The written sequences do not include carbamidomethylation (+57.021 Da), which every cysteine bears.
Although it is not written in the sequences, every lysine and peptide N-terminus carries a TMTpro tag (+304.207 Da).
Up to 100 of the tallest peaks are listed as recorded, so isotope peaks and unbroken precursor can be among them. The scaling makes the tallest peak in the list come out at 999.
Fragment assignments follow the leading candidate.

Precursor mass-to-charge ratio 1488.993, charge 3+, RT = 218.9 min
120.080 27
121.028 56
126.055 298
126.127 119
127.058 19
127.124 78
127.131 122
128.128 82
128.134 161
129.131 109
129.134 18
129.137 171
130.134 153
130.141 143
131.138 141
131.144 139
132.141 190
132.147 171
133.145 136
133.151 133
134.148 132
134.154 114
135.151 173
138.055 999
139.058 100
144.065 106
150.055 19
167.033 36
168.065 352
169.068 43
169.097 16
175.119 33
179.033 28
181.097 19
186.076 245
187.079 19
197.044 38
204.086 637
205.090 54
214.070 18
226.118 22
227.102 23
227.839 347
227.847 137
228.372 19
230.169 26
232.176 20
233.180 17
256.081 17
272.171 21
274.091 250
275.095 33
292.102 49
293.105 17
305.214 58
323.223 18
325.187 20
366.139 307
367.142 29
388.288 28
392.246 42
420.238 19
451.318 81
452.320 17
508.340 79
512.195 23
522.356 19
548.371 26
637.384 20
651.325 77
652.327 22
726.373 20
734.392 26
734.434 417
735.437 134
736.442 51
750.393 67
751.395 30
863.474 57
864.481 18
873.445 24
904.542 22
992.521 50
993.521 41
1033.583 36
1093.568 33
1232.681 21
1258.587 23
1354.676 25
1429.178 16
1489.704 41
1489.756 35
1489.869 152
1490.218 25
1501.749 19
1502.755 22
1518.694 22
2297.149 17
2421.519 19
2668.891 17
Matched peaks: [(451.318, "y1"), (508.340, "y2"), (637.384, "y3"), (734.434, "y4"), (904.542, "y6"), (1033.583, "y7"), (392.246, "b1"), (651.325, "b4"), (750.393, "b5"), (863.474, "b6"), (992.521, "b7"), (1093.568, "b8"), (1354.676, "b10"), (1501.749, "b11"), (120.080, "imm. F"), (305.214, "intact tag"), (126.127, "reporter"), (127.124, "reporter"), (127.131, "reporter"), (128.128, "reporter"), (128.134, "reporter"), (129.131, "reporter"), (129.134, "reporter"), (129.137, "reporter"), (130.134, "reporter"), (130.141, "reporter"), (131.138, "reporter"), (131.144, "reporter"), (132.141, "reporter"), (132.147, "reporter"), (133.145, "reporter"), (133.151, "reporter"), (134.148, "reporter"), (134.154, "reporter"), (135.151, "reporter"), (452.320, "y1 isotope"), (652.327, "b4 isotope"), (735.437, "y4 isotope"), (736.442, "y4 2nd isotope"), (751.395, "b5 isotope"), (864.481, "b6 isotope"), (993.521, "b7 isotope"), (1502.755, "b11 isotope")]
Ranked matches:
  SSGDVLETFNFLENADDS[Phospho]DEDEENDM[Oxidation]IEGIPEGK (confidence 0.90)
Modifications: phosphorylation on S18 and oxidation on M26
Elemental formula: C172[13C]14H285N40[15N]4O78PS
Intensity explained: 44%
Protein: Striatin-3 (STRN3, Q13033)
Order not fixed by the main ion series: S2-D4, F9-N10, L12-I27, G29-I30

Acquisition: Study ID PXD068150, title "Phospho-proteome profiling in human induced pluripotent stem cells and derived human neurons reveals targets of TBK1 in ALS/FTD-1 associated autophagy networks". This sample is of Homo sapiens origin. The sample: method: TMTpro 18-plex, Orbitrap HCD MS2. For digestion, trypsin was used. Ions fragmented via HCD.